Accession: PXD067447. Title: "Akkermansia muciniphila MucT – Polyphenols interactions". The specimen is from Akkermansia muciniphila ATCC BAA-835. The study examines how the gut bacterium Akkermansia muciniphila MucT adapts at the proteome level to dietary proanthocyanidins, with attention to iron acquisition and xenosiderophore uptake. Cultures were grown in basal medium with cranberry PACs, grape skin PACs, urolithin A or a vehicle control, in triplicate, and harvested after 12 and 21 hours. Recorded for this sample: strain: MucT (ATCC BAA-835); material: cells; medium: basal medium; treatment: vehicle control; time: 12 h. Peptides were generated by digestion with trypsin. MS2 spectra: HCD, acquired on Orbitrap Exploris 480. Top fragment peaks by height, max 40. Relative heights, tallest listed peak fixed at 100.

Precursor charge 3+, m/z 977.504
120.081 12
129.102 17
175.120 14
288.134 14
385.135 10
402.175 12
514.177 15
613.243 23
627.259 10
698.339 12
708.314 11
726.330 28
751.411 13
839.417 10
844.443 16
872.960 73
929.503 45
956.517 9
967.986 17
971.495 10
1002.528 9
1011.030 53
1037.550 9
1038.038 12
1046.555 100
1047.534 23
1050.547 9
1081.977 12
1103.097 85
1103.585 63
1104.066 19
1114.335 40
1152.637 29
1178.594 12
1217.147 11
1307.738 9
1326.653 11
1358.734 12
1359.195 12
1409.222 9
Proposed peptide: LTN[Ammonia-loss]GEEVIAYIGGEGHNLQEHSIVLVR, probability 35%; another sequence or form, probability 65%
Precursor neutral mass: 2929.490 Da
Fragment annotation: y1 = 175.12; internal-TN[Ammonia-loss]GE = 385.14; b6 = 627.26; a7 = 698.34; b7-H2O = 708.31; b7 = 726.33; y13²⁺ = 751.41; b8 = 839.42; y15²⁺ = 844.44; y16²⁺ = 872.96; y17²⁺ = 929.50; parent-H2O³⁺ = 971.50; y18-NH3²⁺ = 1002.53; y18²⁺ = 1011.03; y19-H2O²⁺ = 1037.55; y19-NH3²⁺ = 1038.04; y19²⁺ = 1046.56; y20²⁺ = 1103.10; y21²⁺ = 1152.64; y22²⁺ = 1217.15; y11 = 1307.74; y26²⁺ = 1409.22